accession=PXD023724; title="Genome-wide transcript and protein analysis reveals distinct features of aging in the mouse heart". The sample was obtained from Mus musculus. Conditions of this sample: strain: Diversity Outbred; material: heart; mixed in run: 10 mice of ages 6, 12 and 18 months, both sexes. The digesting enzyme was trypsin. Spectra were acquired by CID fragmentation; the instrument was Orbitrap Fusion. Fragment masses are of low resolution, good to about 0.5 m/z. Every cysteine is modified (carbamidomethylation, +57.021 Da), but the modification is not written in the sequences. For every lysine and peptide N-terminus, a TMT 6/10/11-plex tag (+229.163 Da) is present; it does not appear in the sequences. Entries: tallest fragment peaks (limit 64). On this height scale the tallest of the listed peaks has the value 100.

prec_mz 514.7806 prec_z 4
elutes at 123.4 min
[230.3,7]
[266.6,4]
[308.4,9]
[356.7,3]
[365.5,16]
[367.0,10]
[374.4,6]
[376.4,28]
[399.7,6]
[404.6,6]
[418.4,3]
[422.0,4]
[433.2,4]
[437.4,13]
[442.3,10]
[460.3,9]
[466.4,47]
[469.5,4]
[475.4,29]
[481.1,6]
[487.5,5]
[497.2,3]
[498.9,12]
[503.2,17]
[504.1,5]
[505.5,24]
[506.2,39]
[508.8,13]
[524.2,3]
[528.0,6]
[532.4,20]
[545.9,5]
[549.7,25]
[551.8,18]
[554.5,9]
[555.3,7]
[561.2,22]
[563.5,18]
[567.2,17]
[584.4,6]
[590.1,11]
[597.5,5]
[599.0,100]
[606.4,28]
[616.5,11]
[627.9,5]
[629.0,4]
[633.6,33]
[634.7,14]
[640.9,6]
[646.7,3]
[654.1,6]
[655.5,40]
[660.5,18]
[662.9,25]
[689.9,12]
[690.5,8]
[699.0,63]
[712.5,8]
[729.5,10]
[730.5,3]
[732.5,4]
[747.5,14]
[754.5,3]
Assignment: unidentified